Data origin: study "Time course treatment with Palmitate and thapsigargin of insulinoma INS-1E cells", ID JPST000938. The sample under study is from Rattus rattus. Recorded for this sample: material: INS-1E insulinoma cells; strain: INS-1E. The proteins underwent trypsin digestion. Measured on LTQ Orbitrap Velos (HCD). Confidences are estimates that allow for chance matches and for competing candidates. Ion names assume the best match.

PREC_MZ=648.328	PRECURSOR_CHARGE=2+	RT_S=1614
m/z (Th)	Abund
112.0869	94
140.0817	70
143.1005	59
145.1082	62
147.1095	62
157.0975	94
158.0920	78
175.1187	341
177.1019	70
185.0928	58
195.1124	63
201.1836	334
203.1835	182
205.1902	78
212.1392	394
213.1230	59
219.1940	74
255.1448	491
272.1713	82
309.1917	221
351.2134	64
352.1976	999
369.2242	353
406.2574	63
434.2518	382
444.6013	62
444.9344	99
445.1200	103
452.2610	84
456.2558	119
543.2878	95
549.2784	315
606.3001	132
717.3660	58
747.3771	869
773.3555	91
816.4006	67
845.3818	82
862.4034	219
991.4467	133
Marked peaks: immonium R-NH3 = 112.0869; SP-CO internal = 157.0975; y1-NH3 = 158.0920; y1 = 175.1187; SP internal = 185.0928; PP internal = 195.1124; y2-NH3 = 255.1448; y2 = 272.1713; y3-H2O = 351.2134; y3-NH3 = 352.1976; y3 = 369.2242; a1 = 406.2574; b1 = 434.2518; y4 = 456.2558; y5 = 543.2878; b2 = 549.2784; b3 = 606.3001; y7 = 747.3771; y8-NH3 = 845.3818; y8 = 862.4034
ID: [iTRAQ8plex]-EN[Deamidated]GFSSPPR, 99%
Modifications: an iTRAQ 8-plex tag on the N-terminus and deamidation on N2
Calculated monoisotopic mass: 1294.6460 Da
Intensity explained: 68%
From protein: DNA topoisomerase 1 (Top1, Q9WUL0)
Neutral mass: 1294.641 Da